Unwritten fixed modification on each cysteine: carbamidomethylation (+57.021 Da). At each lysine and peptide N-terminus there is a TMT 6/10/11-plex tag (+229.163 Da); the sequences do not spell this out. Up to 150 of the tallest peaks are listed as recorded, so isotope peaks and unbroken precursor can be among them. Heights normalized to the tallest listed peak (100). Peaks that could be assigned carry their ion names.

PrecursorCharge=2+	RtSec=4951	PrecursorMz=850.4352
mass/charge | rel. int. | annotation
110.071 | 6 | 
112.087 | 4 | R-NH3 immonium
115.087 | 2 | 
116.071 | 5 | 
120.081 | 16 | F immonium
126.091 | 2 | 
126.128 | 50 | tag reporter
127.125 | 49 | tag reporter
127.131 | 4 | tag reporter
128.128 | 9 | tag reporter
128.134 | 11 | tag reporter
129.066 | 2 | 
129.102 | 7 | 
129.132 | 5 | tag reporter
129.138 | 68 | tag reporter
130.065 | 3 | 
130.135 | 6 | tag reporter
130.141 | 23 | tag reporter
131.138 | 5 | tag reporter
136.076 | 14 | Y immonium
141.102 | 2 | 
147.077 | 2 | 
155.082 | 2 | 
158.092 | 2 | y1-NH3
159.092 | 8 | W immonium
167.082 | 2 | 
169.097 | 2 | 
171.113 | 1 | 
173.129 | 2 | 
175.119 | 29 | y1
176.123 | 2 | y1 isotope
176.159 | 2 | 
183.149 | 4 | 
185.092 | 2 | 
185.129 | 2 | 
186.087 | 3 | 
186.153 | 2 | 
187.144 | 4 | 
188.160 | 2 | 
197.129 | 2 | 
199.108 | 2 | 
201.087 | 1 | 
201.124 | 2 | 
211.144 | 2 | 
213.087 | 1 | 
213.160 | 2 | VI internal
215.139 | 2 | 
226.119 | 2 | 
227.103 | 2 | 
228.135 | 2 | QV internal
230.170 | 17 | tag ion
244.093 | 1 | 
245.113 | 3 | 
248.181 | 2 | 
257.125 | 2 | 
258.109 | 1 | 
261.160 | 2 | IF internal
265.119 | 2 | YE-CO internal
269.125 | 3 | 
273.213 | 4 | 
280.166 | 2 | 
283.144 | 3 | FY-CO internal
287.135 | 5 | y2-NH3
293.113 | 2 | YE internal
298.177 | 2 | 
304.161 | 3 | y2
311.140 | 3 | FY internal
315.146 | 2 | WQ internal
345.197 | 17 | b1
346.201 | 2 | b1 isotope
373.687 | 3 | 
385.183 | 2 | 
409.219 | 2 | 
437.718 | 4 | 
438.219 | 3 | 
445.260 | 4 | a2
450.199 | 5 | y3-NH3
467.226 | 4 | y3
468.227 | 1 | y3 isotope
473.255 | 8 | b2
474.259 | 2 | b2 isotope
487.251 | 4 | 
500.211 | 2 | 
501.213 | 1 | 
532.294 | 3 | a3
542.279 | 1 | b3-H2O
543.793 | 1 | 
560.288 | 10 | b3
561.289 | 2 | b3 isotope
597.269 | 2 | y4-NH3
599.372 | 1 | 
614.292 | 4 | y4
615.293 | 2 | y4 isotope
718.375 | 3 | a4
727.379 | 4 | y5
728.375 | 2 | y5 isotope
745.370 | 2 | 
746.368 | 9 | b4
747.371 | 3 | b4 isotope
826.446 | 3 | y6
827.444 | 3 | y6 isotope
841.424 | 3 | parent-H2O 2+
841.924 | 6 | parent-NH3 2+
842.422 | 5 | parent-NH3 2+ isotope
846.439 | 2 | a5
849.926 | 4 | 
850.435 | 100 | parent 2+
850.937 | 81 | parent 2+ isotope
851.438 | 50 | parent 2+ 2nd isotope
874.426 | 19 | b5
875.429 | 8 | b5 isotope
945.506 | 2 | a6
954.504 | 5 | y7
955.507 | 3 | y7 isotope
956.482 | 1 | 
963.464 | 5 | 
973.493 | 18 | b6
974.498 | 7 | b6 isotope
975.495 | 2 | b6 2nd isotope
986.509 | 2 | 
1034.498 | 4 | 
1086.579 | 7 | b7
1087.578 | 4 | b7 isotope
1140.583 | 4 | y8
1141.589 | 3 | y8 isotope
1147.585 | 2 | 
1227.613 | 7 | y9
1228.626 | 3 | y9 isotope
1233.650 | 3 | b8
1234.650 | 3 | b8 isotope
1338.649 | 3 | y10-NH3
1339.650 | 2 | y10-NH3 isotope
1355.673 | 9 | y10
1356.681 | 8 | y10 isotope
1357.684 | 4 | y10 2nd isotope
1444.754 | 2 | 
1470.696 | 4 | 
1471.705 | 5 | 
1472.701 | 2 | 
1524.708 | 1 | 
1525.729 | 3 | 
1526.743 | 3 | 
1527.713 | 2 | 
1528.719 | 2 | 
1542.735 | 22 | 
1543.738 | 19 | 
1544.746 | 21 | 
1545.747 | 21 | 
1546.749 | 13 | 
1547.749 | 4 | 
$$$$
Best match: DQSWQVIFYER (confidence 99%)
Modifications: only the fixed ones
Elemental formula: C76[13C]4H115N18[15N]O22
Intensity explained: 75%
Bonds covered: 10 of 10
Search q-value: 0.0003
Protein match: Uncharacterized protein (Synpcc7942_0204, Q31RT3)
Neutral mass: 1698.856 Da
Order taken from the database: none

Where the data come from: Organism(s): Synechococcus elongatus PCC 7942 = FACHB-805. Sample details: strain: PCC 7942; time: dawn; extract: insoluble pellet fraction. The digesting enzyme was trypsin. Spectra were recorded on Orbitrap Fusion Lumos using HCD fragmentation.